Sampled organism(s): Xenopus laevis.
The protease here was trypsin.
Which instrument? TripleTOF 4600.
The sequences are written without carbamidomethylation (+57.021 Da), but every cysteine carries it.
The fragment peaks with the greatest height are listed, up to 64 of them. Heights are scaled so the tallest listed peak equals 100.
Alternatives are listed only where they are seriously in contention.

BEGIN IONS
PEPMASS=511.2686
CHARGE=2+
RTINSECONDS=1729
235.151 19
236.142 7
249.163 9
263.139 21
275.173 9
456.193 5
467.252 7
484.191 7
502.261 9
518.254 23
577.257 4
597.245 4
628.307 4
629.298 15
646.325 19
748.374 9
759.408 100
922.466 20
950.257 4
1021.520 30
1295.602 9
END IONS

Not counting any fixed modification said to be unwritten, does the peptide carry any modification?
No modification to report.

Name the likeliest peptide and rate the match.
#1 VYLQNEQK	99%

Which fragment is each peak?
263.139 = b2, 275.173 = y2, 502.261 = precursor-18^2, 518.254 = y4, 628.307 = y5-18, 629.298 = y5-17, 646.325 = y5, 759.408 = y6, 922.466 = y7

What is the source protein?
Leucine-rich PPR motif-containing protein, mitochondrial (lrpprc.L, A0A974CVR5), residues 155 to 162 (other genes whose proteins hold it: 1).

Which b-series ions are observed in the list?
b2.